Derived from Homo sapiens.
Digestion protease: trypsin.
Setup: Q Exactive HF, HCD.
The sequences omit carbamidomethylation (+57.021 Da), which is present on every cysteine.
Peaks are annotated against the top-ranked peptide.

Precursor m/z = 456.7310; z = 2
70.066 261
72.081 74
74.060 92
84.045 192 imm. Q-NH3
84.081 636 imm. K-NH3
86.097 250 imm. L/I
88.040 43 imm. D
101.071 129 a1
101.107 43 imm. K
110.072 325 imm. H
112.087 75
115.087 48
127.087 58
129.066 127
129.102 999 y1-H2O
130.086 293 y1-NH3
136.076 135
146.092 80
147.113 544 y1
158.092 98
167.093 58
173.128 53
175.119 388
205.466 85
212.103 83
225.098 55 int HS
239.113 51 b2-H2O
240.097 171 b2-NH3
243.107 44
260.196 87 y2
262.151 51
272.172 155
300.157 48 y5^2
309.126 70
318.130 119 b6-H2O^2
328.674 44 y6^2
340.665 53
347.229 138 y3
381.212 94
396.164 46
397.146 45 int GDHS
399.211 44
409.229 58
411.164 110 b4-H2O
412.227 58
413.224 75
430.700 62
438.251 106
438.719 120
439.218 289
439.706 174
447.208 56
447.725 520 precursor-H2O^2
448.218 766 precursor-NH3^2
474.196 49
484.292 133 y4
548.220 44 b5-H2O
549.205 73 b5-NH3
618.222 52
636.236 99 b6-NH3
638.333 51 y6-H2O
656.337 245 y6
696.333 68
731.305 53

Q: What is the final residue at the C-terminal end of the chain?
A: Lysine, symbol K.

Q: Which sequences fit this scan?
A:
1. QQGDHSLK	very high